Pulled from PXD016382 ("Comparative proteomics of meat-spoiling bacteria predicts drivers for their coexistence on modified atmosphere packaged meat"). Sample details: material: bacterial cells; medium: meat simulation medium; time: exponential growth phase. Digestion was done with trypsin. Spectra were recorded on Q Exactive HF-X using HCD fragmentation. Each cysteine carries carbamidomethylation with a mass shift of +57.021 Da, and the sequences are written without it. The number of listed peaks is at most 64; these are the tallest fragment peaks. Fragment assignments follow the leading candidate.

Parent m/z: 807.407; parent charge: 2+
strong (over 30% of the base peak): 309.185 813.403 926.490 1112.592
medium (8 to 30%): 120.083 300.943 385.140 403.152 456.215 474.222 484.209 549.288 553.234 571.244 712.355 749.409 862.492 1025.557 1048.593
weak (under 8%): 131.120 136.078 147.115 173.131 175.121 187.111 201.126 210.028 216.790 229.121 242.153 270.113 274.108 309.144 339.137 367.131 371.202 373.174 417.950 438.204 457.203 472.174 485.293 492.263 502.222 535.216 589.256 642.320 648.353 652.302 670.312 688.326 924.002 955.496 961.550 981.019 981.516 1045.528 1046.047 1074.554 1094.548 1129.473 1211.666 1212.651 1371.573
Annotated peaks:
175.121 → y1 +R
492.263 → y4 +AM(ox)V
549.288 → y5 +G
712.355 → y6 +Y
813.403 → y7 +T
926.490 → y8 +I
1025.557 → y9 +V
1112.592 → y10 +S
1211.666 → y11 +V
403.152 → b4
502.222 → b5 +V
589.256 → b6 +S
688.326 → b7 +V
485.293 → y5-CH4SO
648.353 → y6-CH4SO
749.409 → y7-CH4SO
862.492 → y8-CH4SO
1048.593 → y10-CH4SO
270.113 → b3-H2O
385.140 → b4-H2O
484.209 → b5-H2O
571.244 → b6-H2O
670.312 → b7-H2O
187.111 → internal-VS
274.108 → internal-GTD
136.078 → imm. Y
Likeliest peptide: EGTDVSVITYGAM(ox)VR (confidence 99%)
Elemental formula: C68H112N18O25S
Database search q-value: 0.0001
Species: Carnobacterium divergens